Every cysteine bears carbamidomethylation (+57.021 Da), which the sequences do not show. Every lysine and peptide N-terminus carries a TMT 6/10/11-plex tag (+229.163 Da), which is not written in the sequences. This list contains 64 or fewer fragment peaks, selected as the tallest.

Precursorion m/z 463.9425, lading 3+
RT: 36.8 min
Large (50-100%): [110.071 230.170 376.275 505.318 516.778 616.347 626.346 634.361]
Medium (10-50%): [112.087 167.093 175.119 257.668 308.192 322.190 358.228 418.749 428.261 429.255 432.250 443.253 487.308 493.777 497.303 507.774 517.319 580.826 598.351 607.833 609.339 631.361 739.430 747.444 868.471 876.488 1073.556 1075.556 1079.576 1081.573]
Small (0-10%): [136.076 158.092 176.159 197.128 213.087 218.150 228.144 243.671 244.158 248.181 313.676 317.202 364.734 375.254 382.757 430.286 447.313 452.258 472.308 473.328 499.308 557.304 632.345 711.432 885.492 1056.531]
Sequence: QREIEEK, probability 99%
Mods: only the fixed ones; Chemical formula: C54[13C]8H106N14[15N]2O19; Precursor error: +2.0 ppm; Matched intensity: 52%; Backbone bonds with an ion: 6 of 6; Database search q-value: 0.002; Observed mass: 1388.806 Da; Order not shown by the fragments: none
Fragment annotation:
immonium R-NH3: 112.09
tag ion: 230.17
y2-H2O^2: 244.16
b2^2: 257.67
b3-NH3^2: 313.68
b3^2: 322.19
b1: 358.23
y1: 376.28
b5^2: 443.25
y2-H2O: 487.31
b2-NH3: 497.30
y2: 505.32
b6^2: 507.77
y3-H2O: 616.35
b3-NH3: 626.35
y3: 634.36
b4-NH3: 739.43
y4: 747.44
b5-NH3: 868.47
y5: 876.49
b5: 885.49

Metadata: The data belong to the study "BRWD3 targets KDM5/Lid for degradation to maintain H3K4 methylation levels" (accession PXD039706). Organism: Drosophila melanogaster. Sample details: material: embryos; time: 18-24 h after egg laying; extract: anti-HA immunoprecipitation; mixed conditions: BRWD3-HA IP and Oregon-R control IP, 3 replicates each. The digest was prepared with trypsin. The instrument in this experiment was Orbitrap Fusion; ions were fragmented by HCD.